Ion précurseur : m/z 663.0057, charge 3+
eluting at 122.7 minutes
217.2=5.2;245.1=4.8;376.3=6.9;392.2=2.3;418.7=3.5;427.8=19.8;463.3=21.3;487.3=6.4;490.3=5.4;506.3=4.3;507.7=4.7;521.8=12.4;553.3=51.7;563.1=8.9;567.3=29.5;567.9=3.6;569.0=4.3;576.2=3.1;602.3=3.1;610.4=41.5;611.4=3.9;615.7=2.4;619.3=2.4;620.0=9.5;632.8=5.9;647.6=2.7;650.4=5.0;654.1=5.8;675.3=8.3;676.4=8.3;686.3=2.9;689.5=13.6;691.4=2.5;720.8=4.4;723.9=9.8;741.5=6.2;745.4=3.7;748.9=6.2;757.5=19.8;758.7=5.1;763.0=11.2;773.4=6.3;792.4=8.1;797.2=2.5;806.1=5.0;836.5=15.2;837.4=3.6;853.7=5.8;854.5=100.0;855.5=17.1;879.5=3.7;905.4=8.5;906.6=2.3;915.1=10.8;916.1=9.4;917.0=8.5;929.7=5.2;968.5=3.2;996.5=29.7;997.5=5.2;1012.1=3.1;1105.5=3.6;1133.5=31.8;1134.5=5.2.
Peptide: [TMT6plex]-FEGLC[Carbamidomethyl]C[Carbamidomethyl]HPFFSK[TMT6plex]
P(correct): 99%
Molecular formula: C86[13C]8H137N19[15N]2O22S2; Calculated monoisotopic mass: 1985.9898 Da; Precursor mass error: +2.8 ppm; Backbone bonds with an ion: 9 of 11; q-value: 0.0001; From protein: Citron Rho-interacting kinase (CIT, O14578); Order not fixed by the main ion series: F1-E2, G3-L4
Explained peaks: y1 376.3, y2 463.3, y3 610.4, y4 757.5, y5 854.5, y5^2+ 427.8, y7^2+ 576.2, y10^2+ 741.5, b2 506.3, b4 676.4, b5 836.5, b6 996.5, b7 1133.5, b8^2+ 615.7, b9^2+ 689.5, b10^2+ 763.0, b7^2+ or y7-18^2+ 567.3, y3 M+1 611.4, y5 M+1 855.5, b6 M+1 997.5, b7 M+1 1134.5

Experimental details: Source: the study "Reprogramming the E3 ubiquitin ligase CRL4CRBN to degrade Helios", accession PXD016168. Source organism: Homo sapiens. Sample conditions: run type: fraction series; strain: Jurkat; material: cells; health: T-cell acute lymphoblastic leukemia cell line; time: 4 hours; tmt channels: vehicle (DMSO) x3, ALV1 1 µM, ALV2 1 µM; fraction: 3. Digestion enzyme: trypsin. MS2 spectra: CID, acquired on Orbitrap Fusion Lumos. Fragments were measured at unit resolution, so match them within 0.5 m/z.